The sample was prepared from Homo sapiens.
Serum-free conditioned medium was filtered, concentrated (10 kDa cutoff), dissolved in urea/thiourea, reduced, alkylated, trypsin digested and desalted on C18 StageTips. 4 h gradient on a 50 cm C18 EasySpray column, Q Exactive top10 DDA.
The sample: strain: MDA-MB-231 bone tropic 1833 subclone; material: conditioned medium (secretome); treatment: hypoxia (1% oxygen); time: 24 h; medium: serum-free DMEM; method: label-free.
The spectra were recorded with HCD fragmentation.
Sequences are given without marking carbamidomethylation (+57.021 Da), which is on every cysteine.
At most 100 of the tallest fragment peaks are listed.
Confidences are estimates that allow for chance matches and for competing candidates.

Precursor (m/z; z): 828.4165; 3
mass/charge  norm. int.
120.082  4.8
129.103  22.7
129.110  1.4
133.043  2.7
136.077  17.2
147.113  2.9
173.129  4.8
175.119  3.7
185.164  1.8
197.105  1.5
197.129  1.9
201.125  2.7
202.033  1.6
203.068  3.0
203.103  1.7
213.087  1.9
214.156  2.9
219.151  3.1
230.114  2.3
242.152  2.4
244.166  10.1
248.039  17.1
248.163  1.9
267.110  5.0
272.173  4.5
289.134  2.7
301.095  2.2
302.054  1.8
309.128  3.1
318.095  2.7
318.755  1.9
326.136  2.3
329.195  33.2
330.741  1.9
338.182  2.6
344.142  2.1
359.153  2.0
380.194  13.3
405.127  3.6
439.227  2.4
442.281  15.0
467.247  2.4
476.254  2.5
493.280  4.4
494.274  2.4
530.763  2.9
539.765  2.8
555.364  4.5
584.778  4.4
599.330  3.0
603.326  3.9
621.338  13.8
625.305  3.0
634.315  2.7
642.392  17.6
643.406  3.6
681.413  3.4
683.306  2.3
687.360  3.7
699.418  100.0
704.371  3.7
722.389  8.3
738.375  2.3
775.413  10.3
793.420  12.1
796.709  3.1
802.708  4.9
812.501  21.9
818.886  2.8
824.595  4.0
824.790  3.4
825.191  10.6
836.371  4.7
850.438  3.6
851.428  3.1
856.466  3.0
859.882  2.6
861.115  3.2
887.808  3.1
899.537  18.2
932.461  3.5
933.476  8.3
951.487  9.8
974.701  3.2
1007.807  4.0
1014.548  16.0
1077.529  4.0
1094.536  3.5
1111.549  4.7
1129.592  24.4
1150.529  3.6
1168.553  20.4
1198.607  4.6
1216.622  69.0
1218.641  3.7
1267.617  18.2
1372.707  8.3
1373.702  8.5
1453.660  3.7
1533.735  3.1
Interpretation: EHLLQTAGTCGVSDDSLGSLLGPR
How sure: fairly high
Calculated mass: 2482.2122 Da | Matched intensity: 69% | Backbone bonds with an ion: 21 of 23 | Protein: Disintegrin and metalloproteinase domain-containing protein 8 (ADAM8, P78325) | Protein positions: 158-181 | Protein's organism: Homo sapiens | Stretches of unproven order: E1-H2
Fragment assignments:
  133.043 C(cam) immonium
  173.129 internal SL-CO
  175.119 y1
  201.125 internal SL
  203.068 internal SD
  214.156 internal LQ-CO
  230.114 internal QT
  242.152 internal LQ
  267.110 b2
  272.173 y2
  318.095 internal SDD
  329.195 y3
  380.194 b3
  405.127 internal SDDS
  442.281 y4
  467.247 b9-H2O 2+
  476.254 b9 2+
  493.280 b4
  555.364 y5
  584.778 b11 2+
  603.326 b5-H2O
  621.338 b5
  625.305 b12-H2O 2+
  634.315 b12 2+
  642.392 y6
  681.413 y7-H2O
  699.418 y7
  704.371 b6-H2O
  722.389 b6
  775.413 b7-H2O
  793.420 b7
  812.501 y8
  836.371 b16 2+
  850.438 b8
  899.537 y9
  933.476 b9-H2O
  951.487 b9
  1129.592 y11
  1150.529 b11-H2O
  1168.553 b11
  1198.607 y12-H2O
  1216.622 y12
  1267.617 b12
  1372.707 y14
  1373.702 y14 13C